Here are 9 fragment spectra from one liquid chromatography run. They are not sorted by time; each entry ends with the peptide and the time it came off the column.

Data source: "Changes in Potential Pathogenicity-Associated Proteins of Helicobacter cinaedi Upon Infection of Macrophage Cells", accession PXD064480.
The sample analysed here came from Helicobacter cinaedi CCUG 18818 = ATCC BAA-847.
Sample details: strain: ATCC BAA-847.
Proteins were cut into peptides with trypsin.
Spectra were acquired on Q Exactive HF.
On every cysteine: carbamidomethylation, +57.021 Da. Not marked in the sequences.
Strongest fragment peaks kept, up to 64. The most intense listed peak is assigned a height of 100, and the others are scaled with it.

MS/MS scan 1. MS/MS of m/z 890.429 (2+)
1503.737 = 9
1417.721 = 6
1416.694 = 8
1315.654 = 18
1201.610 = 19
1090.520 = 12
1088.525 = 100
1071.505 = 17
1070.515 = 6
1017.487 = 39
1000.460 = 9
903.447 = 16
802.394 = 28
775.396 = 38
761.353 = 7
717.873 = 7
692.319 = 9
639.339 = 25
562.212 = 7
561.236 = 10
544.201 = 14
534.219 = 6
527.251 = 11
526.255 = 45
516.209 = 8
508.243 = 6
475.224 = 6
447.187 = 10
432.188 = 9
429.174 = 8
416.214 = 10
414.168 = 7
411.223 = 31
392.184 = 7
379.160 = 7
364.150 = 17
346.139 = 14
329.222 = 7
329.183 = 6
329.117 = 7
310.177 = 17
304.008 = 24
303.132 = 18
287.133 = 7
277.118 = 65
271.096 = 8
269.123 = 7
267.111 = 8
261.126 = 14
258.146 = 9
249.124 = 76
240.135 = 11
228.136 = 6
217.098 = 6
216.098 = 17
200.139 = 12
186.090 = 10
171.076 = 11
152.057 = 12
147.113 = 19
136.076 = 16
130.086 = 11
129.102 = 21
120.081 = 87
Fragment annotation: 147.113 y1, 310.177 y2, 411.223 y3, 526.255 y4, 639.339 y5, 802.394 y6, 903.447 y7, 1017.487 y8, 1088.525 y9, 1201.610 y10, 1315.654 y11, 1416.694 y12, 1503.737 y13, 277.118 b2, 364.150 b3, 692.319 b6, 129.102 y1-H2O, 130.086 y1-NH3, 508.243 y4-H2O, 1000.460 y8-NH3, 1070.515 y9-H2O, 1071.505 y9-NH3, 346.139 b3-H2O, 447.187 b4-H2O, 561.236 b5-H2O, 562.212 b5-NH3, 249.124 a2, 200.139 int. NI-CO, 216.098 int. TN, 228.136 int. NI, 269.123 int. ANT-H2O, 287.133 int. ANT, 303.132 int. STN, 329.183 int. TNI, 379.160 int. NTY, 392.184 int. YID, 416.214 int. STNI, 120.081 imm(F), 136.076 imm(Y)
Candidate sequences: {"FESTNIANTYIDTYK": "secure, 99%"}
Eluted at 92.3 min

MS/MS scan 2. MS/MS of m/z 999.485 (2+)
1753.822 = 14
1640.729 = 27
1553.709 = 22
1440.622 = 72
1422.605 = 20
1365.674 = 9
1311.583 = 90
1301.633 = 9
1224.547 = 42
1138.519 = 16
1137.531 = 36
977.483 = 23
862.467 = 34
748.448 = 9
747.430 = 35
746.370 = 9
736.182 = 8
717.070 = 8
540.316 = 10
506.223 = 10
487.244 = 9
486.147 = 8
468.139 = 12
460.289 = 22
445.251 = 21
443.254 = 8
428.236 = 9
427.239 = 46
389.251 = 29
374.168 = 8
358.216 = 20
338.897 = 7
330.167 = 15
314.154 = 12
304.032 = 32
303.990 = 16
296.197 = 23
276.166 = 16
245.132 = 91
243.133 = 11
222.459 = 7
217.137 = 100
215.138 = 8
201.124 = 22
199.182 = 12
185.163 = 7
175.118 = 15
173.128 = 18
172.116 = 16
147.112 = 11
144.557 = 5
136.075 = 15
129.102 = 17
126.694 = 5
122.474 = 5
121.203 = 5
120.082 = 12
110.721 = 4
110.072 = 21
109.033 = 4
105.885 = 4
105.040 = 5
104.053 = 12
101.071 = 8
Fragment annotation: 175.118 y1, 276.166 y2, 389.251 y3, 460.289 y4, 747.430 y7, 862.467 y8, 977.483 y9, 1137.531 y10, 1224.547 y11, 1311.583 y12, 1440.622 y13, 1553.709 y14, 1640.729 y15, 1753.822 y16, 245.132 b2, 358.216 b3, 445.251 b4, 443.254 y4-NH3, 1422.605 y13-H2O, 427.239 b4-H2O, 540.316 b5-H2O, 217.137 a2, 173.128 int. LS-CO, 201.124 int. LS, 215.138 int. LT, 243.133 int. IE, 330.167 int. SIE, 104.053 imm(M)
Candidate sequences: {"MILSIESSCDDSSLALTR": "secure, 99%"}
Eluted at 108.7 min

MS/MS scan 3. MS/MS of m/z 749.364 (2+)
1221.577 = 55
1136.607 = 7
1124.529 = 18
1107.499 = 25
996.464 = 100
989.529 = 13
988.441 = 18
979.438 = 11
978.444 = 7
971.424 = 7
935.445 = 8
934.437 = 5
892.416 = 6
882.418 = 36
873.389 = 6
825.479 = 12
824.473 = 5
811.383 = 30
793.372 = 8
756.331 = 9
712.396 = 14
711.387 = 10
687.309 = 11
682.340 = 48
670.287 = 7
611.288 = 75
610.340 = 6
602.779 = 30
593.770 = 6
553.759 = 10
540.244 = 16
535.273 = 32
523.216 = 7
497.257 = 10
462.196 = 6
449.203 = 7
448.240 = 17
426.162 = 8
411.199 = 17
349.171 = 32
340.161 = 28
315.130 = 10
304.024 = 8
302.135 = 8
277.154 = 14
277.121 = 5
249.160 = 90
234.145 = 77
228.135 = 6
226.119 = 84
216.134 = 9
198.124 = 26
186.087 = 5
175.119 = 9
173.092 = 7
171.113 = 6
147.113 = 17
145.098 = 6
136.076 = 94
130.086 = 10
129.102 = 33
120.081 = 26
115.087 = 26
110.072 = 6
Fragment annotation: 147.113 y1, 234.145 y2, 349.171 y3, 448.240 y4, 535.273 y5, 682.340 y6, 811.383 y7, 882.418 y8, 996.464 y9, 1124.529 y10, 1221.577 y11, 611.288 y11++, 277.154 b2, 129.102 y1-H2O, 130.086 y1-NH3, 216.134 y2-H2O, 793.372 y7-H2O, 978.444 y9-H2O, 979.438 y9-NH3, 1107.499 y10-NH3, 553.759 y10-H2O++, 602.779 y11-NH3++, 249.160 a2, 186.087 int. NA, 198.124 int. PQ-CO, 226.119 int. PQ, 277.121 int. EF, 302.135 int. SVD, 315.130 int. NAE, 340.161 int. PQN, 411.199 int. PQNA, 449.203 int. FSVD, 462.196 int. NAEF, 540.244 int. PQNAE, 687.309 int. PQNAEF, 120.081 imm(F), 136.076 imm(Y)
Candidate sequences: {"YLPQNAEFSVDSK": "secure, 99%"}
Eluted at 72.6 min

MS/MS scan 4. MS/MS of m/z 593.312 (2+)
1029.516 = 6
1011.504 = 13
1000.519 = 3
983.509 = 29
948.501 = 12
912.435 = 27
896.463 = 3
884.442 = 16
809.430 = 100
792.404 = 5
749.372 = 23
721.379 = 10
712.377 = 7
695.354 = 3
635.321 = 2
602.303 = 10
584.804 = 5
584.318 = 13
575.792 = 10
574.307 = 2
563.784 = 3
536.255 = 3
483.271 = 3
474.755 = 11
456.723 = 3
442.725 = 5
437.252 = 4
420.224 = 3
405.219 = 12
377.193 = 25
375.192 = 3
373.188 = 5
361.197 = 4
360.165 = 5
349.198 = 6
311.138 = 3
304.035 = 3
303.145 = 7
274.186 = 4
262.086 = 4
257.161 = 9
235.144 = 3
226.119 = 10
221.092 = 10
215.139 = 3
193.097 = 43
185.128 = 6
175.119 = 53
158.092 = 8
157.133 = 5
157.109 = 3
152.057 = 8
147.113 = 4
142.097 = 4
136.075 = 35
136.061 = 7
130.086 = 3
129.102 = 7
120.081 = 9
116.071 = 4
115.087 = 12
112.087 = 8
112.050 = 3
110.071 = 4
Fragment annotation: 175.119 y1, 274.186 y2, 437.252 y3, 584.318 y4, 712.377 y5, 809.430 y6, 405.219 y6++, 483.271 y7++, 221.092 b2, 377.193 b3, 602.303 b5, 749.372 b6, 375.192 b6++, 912.435 b7, 456.723 b7++, 1011.504 b8, 157.109 y1-H2O, 158.092 y1-NH3, 257.161 y2-NH3, 420.224 y3-NH3, 695.354 y5-NH3, 792.404 y6-NH3, 948.501 y7-NH3, 474.755 y7-NH3++, 360.165 b3-NH3, 193.097 a2, 349.198 a3, 574.307 a5, 721.379 a6, 884.442 a7, 983.509 a8, 226.119 int. PQ, 311.138 int. FY, 373.188 int. PQF, 635.321 int. PQFYV, 112.087 imm(R-NH3), 120.081 imm(F), 136.075 imm(Y)
Candidate sequences: {"GYRPQFYVR": "secure, 99%"}
Eluted at 54.3 min

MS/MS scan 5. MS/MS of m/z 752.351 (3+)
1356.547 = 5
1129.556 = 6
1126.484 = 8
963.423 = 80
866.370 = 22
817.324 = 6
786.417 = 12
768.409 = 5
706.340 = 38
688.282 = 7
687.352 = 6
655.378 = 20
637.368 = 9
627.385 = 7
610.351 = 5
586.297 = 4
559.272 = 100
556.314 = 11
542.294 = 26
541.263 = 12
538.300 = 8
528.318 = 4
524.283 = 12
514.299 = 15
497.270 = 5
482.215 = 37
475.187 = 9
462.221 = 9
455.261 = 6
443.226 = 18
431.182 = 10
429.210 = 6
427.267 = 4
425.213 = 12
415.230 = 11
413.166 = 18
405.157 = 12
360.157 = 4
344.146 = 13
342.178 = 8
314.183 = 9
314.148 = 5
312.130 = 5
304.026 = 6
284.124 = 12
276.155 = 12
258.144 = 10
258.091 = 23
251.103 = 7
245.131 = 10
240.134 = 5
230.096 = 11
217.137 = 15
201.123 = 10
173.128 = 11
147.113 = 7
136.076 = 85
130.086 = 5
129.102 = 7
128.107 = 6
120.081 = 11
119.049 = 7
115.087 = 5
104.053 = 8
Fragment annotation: 147.113 y1, 276.155 y2, 462.221 y4, 559.272 y5, 706.340 y6, 866.370 y7, 963.423 y8, 482.215 y8++, 1126.484 y9, 1356.547 y11, 201.123 b2, 258.144 b3, 429.210 b6, 542.294 b7, 655.378 b8, 786.417 b9, 1129.556 b12, 129.102 y1-H2O, 130.086 y1-NH3, 541.263 y5-H2O, 240.134 b3-H2O, 524.283 b7-H2O, 637.368 b8-H2O, 768.409 b9-H2O, 173.128 a2, 514.299 a7, 627.385 a8, 217.137 int. IM-CO, 230.096 int. PC-CO, 245.131 int. IM, 258.091 int. PC, 284.124 int. PGE, 344.146 int. LDD, 360.157 int. MLD, 405.157 int. PCF, 413.166 int. PGEE, 475.187 int. MLDD, 104.053 imm(M), 120.081 imm(F), 136.076 imm(Y)
Candidate sequences: {"VTGGGGIIMLDDYPCFPGEEK": "secure, 99%"}
Eluted at 115.1 min

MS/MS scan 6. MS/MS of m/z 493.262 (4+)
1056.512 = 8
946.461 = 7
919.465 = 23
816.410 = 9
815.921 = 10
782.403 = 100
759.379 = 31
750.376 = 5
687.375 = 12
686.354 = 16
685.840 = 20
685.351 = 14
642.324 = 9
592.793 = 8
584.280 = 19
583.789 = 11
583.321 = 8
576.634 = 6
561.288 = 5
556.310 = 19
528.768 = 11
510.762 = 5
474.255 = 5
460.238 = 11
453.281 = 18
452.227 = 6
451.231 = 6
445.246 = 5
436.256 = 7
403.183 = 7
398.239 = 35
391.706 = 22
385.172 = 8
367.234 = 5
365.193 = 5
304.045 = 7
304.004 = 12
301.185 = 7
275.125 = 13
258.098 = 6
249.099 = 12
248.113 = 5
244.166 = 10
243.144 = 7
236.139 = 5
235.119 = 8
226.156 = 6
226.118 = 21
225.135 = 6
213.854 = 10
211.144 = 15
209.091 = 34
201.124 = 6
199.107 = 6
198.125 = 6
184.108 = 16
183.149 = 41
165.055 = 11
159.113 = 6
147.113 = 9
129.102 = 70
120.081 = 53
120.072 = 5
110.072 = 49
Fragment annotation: 147.113 y1, 244.166 y2, 301.185 y3, 398.239 y4, 556.310 y6, 685.351 y7, 782.403 y8, 391.706 y8++, 919.465 y9, 460.238 y9++, 1056.512 y10, 528.768 y10++, 592.793 y11++, 642.324 y12++, 685.840 y13++, 759.379 y14++, 815.921 y15++, 576.634 y16+++, 243.144 b2, 453.281 b4, 687.375 b6, 129.102 y1-H2O, 226.156 y2-H2O, 451.231 y9-H2O++, 583.789 y11-H2O++, 584.280 y11-NH3++, 750.376 y14-H2O++, 225.135 b2-H2O, 226.118 b2-NH3, 436.256 b4-NH3, 583.321 b5-NH3, 183.149 int. PI-CO, 211.144 int. PI, 235.119 int. HP, 275.125 int. HH, 365.193 int. VQH, 385.172 int. PEAS, 403.183 int. QHH, 445.246 int. PIFS, 452.227 int. SVQH, 110.072 imm(H), 120.081 imm(F)
Candidate sequences: {"NKPIFSVQHHPEASPGPK": "secure, 99%"}
Eluted at 39.5 min

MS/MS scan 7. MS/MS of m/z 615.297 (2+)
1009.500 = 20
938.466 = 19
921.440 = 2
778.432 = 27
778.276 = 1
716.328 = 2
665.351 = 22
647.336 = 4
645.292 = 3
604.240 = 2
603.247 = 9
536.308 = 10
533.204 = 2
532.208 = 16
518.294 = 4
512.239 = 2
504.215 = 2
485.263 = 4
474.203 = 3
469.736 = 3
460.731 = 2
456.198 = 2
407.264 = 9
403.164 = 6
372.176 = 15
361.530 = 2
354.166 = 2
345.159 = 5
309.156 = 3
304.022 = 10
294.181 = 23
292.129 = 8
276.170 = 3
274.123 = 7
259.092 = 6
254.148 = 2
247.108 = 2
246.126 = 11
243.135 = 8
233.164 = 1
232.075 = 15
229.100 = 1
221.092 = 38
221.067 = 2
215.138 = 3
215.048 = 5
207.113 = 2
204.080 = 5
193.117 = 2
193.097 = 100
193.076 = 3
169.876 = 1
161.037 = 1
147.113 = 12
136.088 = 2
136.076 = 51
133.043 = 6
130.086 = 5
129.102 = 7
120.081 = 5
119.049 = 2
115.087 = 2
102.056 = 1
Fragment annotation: 147.113 y1, 294.181 y2, 407.264 y3, 536.308 y4, 665.351 y5, 778.432 y6, 938.466 y7, 469.736 y7++, 1009.500 y8, 221.092 b2, 292.129 b3, 129.102 y1-H2O, 130.086 y1-NH3, 276.170 y2-H2O, 518.294 y4-H2O, 647.336 y5-H2O, 921.440 y7-NH3, 460.731 y7-H2O++, 193.097 a2, 204.080 int. AC-CO, 215.138 int. IE-CO, 232.075 int. AC, 243.135 int. IE, 246.126 int. CI-CO, 259.092 int. EE, 274.123 int. CI, 345.159 int. ACI, 354.166 int. IEE-H2O, 372.176 int. IEE, 403.164 int. CIE, 474.203 int. ACIE, 485.263 int. IEEI, 532.208 int. CIEE, 102.056 imm(E), 120.081 imm(F), 133.043 imm(C(cam)), 136.076 imm(Y)
Candidate sequences: {"GYACIEEIFK": "secure, 99%"}
Eluted at 103.0 min

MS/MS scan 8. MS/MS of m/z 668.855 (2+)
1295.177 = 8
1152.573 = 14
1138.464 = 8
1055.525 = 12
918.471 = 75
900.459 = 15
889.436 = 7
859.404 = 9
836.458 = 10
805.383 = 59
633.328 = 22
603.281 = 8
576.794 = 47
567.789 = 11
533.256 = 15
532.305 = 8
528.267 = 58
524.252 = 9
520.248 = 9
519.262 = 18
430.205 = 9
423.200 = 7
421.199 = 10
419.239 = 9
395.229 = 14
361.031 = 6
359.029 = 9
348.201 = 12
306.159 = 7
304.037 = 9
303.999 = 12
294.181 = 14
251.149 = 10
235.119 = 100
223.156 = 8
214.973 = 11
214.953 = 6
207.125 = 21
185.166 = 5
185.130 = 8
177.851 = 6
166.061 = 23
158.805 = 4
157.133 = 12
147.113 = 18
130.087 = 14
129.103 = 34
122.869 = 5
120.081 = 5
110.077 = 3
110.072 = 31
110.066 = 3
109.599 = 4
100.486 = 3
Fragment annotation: 147.113 y1, 294.181 y2, 395.229 y3, 633.328 y5, 805.383 y7, 918.471 y8, 1055.525 y9, 528.267 y9++, 1152.573 y10, 576.794 y10++, 185.130 b2, 419.239 b4, 129.103 y1-H2O, 130.087 y1-NH3, 900.459 y8-H2O, 519.262 y9-H2O++, 567.789 y10-H2O++, 157.133 a2, 207.125 int. PH-CO, 223.156 int. HL-CO, 235.119 int. PH, 251.149 int. HL, 348.201 int. PHL, 423.200 int. HLGD, 520.248 int. PHLGD, 110.072 imm(H), 120.081 imm(F)
Candidate sequences: {"LAPHLGDTHTFK": "secure, 99%"}
Eluted at 44.6 min

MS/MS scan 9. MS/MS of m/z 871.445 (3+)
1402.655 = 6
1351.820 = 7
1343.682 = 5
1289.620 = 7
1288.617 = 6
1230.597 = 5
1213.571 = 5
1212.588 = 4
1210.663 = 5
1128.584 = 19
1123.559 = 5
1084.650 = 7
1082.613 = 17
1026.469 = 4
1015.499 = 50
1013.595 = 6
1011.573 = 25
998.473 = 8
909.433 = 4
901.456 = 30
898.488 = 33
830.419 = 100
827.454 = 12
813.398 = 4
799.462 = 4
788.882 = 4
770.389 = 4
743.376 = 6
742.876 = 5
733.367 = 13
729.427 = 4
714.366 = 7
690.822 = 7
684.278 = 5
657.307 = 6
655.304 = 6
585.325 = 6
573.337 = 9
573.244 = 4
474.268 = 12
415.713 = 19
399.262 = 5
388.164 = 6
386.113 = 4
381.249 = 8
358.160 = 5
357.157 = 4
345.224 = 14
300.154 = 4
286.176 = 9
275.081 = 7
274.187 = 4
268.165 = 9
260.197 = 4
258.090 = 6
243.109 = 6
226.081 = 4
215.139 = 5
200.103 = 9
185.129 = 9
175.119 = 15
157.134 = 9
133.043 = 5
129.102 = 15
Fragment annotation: 175.119 y1, 274.187 y2, 345.224 y3, 474.268 y4, 573.337 y5, 733.367 y6, 830.419 y7, 415.713 y7++, 901.456 y8, 1015.499 y9, 1128.584 y10, 1288.617 y11, 1402.655 y12, 585.325 b5, 714.366 b6, 827.454 b7, 898.488 b8, 1011.573 b9, 1082.613 b10, 1210.663 b11, 742.876 b13++, 813.398 y7-NH3, 998.473 y9-NH3, 157.134 int. LA-CO, 185.129 int. LA, 200.103 int. AQ, 243.109 int. QN, 258.090 int. PC, 275.081 int. NC, 300.154 int. VEA, 357.157 int. PCV, 358.160 int. LDE, 388.164 int. NCL, 133.043 imm(C(cam)), 743.376 b13++ isotope, 1289.620 y11 isotope
Candidate sequences: {"KLDLDELALAQNCLNAPCVEAVR": "secure, 99%"}
Eluted at 112.9 min